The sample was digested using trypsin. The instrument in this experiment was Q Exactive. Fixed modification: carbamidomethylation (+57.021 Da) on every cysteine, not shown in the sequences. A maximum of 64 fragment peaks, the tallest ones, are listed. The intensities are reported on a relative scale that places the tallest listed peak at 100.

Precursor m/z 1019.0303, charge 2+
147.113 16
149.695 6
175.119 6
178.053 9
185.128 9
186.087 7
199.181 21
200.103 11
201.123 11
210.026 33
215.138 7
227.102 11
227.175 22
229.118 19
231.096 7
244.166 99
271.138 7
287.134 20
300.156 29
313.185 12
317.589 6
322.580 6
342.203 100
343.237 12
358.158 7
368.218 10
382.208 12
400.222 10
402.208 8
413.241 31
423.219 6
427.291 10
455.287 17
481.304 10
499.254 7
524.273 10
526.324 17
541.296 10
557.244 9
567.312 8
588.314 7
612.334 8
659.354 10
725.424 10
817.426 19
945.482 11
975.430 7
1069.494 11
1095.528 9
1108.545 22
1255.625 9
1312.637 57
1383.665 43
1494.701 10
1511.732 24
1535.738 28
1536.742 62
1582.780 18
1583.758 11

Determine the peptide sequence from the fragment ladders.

The precursor appears at m/z 1019.0303 with charge 2+; its neutral mass is 2036.046 Da.

y-ion ladder, read starting at the C-terminus, from H2O plus a proton (19.018):
y1 147.113: +128.095 = K
y2 244.166: +97.053 = P
y3 343.237: +99.071 = V
y5 588.314: +245.077 = a gap that fits M + N (order open)
y6 659.354: +71.040 = A
y8 817.426: +158.072 = a gap that fits A + S, or G + T (order open)
y9 945.482: +128.056 = Q
y10 1108.545: +163.063 = Y
y11 1255.625: +147.080 = F
y12 1312.637: +57.012 = G
y13 1383.665: +71.028 = A
y14 1511.732: +128.067 = Q
y15 1582.780: +71.048 = A
MH+ - last y ion: 454.27 = an open gap

Starting from a proton (1.007), the b series reads from the N-terminus:
b2 227.175: +226.168 = a mass that would fit L/I + L/I
b3 342.203: +115.028 = D
b4 455.287: +113.084 = L/I
b5 526.324: +71.037 = A
b7 725.424: +199.100 = a gap that fits A + Q (order open)

Together the steps give <226.168>DLAQAGFYQ<158.072>A<245.077>VPK, with each open stretch written as its mass. L stands for leucine or isoleucine, which have the same mass.

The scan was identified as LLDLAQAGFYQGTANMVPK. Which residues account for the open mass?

LL weighs 226.168, for the gap of 226.168.
GT weighs 158.069, for the gap of 158.072.
NM weighs 245.083, for the gap of 245.077.
The peptide's calculated mass is 2036.040 Da.

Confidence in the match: 99%
What each peak is:
  147.113 y_1
  244.166 y_2
  343.237 y_3
  588.314 y_5
  659.354 y_6
  817.426 y_8
  945.482 y_9
  1108.545 y_10
  1255.625 y_11
  1312.637 y_12
  1383.665 y_13
  1511.732 y_14
  1582.780 y_15
  227.175 b_2
  342.203 b_3
  455.287 b_4
  526.324 b_5
  725.424 b_7
  1494.701 y_14-NH3
  199.181 a_2
  427.291 a_4
  185.128 int LA
  186.087 int QG
  200.103 int AQ
  201.123 int LD-CO
  229.118 int LD
  271.138 int AQA
  287.134 int QGT
  300.156 int DLA
  313.185 int LAQ
  413.241 int LDLA